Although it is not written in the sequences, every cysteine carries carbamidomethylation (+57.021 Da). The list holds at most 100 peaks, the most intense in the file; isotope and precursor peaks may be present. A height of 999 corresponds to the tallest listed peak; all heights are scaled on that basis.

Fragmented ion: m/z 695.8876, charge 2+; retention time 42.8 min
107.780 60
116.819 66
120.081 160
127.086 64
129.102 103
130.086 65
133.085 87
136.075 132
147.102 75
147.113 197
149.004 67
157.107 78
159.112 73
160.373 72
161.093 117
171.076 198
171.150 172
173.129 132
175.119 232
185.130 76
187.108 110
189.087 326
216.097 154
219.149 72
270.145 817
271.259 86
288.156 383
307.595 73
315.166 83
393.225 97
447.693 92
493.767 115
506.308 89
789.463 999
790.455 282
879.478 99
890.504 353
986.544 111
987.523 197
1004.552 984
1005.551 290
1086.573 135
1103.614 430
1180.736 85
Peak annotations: Imm-F 120.081, y1-H2O 157.107, int. SV-CO 159.112, a2 161.093, b2-H2O 171.076, y1 175.119, int. SV 187.108, b2 189.087, int. NT 216.097, b3-H2O 270.145, b3 288.156, int. VNT 315.166, y3 393.225, y4 506.308, y7 789.463, y8 890.504, y9-H2O 986.544, y9-NH3 987.523, y9 1004.552, y9 13C 1005.551, y10 1103.614
Best hit: TSVVNTPSVLFAR (confidence 0.99)
Modified residues: none; Cleavages seen: 8 of 12; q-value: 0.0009; Observed mass: 1389.761 Da; Order not fixed by the main ion series: T1-S2, P7-V9, F11-A12

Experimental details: Cleaved with trypsin. The mass spectrometer used was Q Exactive HF, with HCD as the fragmentation method.